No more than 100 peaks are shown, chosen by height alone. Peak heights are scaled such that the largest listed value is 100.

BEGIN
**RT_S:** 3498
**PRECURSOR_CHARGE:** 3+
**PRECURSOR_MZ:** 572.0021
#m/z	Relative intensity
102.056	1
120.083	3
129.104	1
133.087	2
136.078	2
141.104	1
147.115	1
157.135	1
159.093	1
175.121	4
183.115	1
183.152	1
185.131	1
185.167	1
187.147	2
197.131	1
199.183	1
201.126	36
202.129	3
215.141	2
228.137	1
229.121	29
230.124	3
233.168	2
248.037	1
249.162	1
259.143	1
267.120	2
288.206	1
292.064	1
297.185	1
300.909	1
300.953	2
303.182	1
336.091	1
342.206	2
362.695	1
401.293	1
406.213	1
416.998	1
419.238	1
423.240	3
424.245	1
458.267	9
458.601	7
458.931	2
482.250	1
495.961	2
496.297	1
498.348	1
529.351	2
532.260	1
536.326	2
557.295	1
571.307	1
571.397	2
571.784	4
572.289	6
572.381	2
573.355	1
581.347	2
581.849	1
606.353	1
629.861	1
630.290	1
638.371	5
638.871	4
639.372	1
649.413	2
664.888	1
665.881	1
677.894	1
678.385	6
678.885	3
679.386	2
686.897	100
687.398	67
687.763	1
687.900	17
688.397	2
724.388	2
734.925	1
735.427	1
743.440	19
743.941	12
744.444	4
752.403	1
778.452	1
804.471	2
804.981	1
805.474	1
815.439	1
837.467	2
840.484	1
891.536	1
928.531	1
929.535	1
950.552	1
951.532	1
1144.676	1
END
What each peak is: 175.121: y1 | 423.240: y3 | 536.326: y4 | 649.413: y5 | 778.452: y6 | 891.536: y7 | 581.347: y9 2+ | 638.371: y10 2+ | 686.897: y11 2+ | 458.267: y11 3+ | 743.440: y12 2+ | 495.961: y12 3+ | 229.121: b2 | 342.206: b3 | 259.143: y2-NH3 | 406.213: y3-NH3 | 629.861: y10-NH3 2+ | 677.894: y11-H2O 2+ | 678.385: y11-NH3 2+ | 734.925: y12-NH3 2+ | 201.126: a2 | 482.250: internal-PNNR | 102.056: Imm-E | 120.083: Imm-F | 202.129: a2 iso1 | 230.124: b2 iso1 | 424.245: y3 iso1 | 458.601: y11 3+ iso1 | 458.931: y11 3+ iso2 | 496.297: y12 3+ iso1 | 581.849: y9 2+ iso1 | 638.871: y10 2+ iso1 | 639.372: y10 2+ iso2 | 678.885: y11-NH3 2+ iso1 | 679.386: y11-NH3 2+ iso2 | 687.398: y11 2+ iso1 | 687.900: y11 2+ iso2 | 688.397: y11 2+ iso3 | 735.427: y12-NH3 2+ iso1 | 743.941: y12 2+ iso1 | 744.444: y12 2+ iso2
Call: DLLPNNRLELIFTR
Estimated confidence: secure
PTMs: none | Chemical formula: C77H128N22O22 | Precursor error: +15.8 ppm | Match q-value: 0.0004 | Measured neutral mass: 1712.984 Da | Order taken from the database: D1-L2, N6-R7, F12-T13

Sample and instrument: Recorded for this sample: material: bacterial cells; medium: meat simulation medium; time: exponential growth phase. Enzymatic digestion was performed using trypsin. MS/MS on Q Exactive HF-X, fragmentation by HCD.